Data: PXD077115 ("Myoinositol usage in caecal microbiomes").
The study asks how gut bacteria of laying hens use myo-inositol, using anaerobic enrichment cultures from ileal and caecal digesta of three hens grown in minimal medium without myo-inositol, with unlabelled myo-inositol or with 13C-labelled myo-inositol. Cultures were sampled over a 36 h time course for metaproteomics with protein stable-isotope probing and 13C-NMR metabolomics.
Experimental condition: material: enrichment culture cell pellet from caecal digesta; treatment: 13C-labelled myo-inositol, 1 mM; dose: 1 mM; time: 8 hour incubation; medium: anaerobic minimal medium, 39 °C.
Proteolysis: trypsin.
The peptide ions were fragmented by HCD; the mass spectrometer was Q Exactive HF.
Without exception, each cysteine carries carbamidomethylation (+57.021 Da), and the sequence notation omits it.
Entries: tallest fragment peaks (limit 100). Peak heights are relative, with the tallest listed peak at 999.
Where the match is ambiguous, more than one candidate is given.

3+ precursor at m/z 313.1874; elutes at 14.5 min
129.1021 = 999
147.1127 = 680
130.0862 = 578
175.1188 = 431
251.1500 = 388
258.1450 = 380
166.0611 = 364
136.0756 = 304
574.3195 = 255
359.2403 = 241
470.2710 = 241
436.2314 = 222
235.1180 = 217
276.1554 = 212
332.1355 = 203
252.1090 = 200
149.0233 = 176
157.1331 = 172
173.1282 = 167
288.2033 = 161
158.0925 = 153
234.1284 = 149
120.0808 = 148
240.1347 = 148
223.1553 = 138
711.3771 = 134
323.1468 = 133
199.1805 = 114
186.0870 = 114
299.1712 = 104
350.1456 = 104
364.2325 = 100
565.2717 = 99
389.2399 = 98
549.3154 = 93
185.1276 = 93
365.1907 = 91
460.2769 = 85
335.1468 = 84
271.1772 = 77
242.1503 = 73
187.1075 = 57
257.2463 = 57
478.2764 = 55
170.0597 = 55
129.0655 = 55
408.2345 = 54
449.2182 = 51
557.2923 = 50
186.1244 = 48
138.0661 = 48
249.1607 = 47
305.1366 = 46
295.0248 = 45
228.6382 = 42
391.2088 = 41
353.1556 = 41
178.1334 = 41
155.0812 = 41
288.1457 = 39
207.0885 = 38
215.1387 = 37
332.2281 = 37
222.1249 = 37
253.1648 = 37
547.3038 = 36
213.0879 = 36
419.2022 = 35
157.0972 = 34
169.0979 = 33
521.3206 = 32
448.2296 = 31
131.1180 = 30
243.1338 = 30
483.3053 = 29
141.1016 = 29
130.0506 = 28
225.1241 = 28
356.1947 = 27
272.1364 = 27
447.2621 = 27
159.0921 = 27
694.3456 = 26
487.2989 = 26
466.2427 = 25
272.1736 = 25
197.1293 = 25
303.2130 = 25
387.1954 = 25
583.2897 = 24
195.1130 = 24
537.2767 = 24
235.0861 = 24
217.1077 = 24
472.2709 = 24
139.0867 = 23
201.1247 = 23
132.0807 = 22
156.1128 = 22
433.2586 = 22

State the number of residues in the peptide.
8 residues long.

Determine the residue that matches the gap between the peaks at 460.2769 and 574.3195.
Observed 114.0426, residue mass 114.0429, matched to asparagine (N).

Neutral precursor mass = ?
First m/z − 1.00728, then × 3: 936.540 Da.

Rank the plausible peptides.
HLLNEALK
Assignment confidence: good
Other possibilities: none

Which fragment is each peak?
129.1021  y1-H2O
130.0862  y1-NH3
147.1127  y1
223.1553  a2
251.1500  b2
364.2325  b3
460.2769  y4
478.2764  b4
557.2923  y5-NH3
574.3195  y5

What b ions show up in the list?
b2, b3 and b4.

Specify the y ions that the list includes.
y1, y4 and y5.

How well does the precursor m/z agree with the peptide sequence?
Computed m/z 313.1870, giving +1.2 ppm error.